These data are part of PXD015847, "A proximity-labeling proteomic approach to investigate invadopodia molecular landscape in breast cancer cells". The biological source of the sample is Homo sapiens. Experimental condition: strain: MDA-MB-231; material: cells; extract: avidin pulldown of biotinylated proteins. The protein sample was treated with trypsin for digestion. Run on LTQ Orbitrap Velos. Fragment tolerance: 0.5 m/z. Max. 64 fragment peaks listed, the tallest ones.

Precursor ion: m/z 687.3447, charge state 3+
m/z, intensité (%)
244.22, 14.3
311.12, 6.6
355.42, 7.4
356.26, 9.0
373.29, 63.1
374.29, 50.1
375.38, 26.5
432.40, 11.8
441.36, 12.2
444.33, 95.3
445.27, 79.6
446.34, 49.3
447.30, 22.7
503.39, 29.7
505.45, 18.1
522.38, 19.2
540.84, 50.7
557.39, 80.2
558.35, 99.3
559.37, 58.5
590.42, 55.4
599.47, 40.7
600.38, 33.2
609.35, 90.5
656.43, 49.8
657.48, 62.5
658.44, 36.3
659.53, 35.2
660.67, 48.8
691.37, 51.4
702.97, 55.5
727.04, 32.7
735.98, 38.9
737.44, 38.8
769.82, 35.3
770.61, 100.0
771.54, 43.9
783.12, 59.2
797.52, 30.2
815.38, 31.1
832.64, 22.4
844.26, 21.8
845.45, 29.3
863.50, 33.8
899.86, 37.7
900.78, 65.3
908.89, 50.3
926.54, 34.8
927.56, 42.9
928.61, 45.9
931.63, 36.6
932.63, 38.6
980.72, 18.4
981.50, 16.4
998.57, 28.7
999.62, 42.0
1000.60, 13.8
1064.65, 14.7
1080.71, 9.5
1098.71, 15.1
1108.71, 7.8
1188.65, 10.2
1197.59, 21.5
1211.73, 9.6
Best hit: [+57.0215]-GEFTGTYITAVTATSNEIK (prob. 25%); GE[+57.0215]FTGTYITAVTATSNEIK (prob. 10%)
The peaks do not settle the modification site.
Neutral mass: 2059.012 Da
Assignments (top candidate): y4 503.39, y5 590.42, y6 691.37, y8 863.50, y8^2 432.40, y17^2 908.89, b2 244.22, b8 926.54, b10 1098.71, b11 1197.59, b11^2 599.47, b14^2 735.98, b17^2 900.78, y8-18 845.45, b9-18^2 505.45, b14-18^2 727.04, b15-18^2 770.61